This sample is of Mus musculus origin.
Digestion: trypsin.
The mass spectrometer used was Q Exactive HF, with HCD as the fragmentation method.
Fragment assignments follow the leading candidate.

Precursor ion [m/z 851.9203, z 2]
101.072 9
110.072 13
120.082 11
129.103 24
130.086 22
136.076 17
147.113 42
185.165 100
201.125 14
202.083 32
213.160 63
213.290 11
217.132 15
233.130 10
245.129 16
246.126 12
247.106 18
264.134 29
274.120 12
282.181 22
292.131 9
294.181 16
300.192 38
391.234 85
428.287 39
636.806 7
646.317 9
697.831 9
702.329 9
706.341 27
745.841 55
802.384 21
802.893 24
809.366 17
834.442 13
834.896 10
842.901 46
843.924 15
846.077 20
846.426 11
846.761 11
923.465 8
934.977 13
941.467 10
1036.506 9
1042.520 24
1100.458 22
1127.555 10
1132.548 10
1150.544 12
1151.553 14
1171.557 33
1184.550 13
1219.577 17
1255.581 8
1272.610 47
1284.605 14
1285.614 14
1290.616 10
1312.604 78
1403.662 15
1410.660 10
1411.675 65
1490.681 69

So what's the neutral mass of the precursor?
The value is 1701.826 Da, the product of (m/z − 1.00728) and 2.

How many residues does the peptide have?
14 residues long.

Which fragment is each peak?
y1 = 147.113; y2 = 294.181; y3 = 391.234; y7 = 941.467; y8 = 1042.520; y9 = 1171.557; y10 = 1272.610; y10^2 = 636.806; y11^2 = 702.329; y12 = 1490.681; y12^2 = 745.841; y13^2 = 802.384; b2 = 213.160; b3 = 300.192; b10 = 1184.550; b11 = 1312.604; y1-18 = 129.103; y1-17 = 130.086; y10-17 = 1255.581; b3-18 = 282.181; a2 = 185.165; a11 = 1284.605; internal LS = 201.125; internal PF-28 = 217.132; internal PF = 245.129; internal YQ-28 = 264.134; internal YQ = 292.131; immonium Q = 101.072; immonium F = 120.082; immonium Y = 136.076; a11 isotope = 1285.614

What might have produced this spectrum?
VLSMTETCRYQPFK
How sure: 99%

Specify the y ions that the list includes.
y1, y2, y3, y7, y8, y9, y10, y11, y12 and y13.

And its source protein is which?
26S proteasome non-ATPase regulatory subunit 1 (Psmd1, Q3TXS7), residues 891 to 904; it is shared, with other genes numbering 1.

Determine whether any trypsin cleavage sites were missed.
Count: 1. Location: after R9.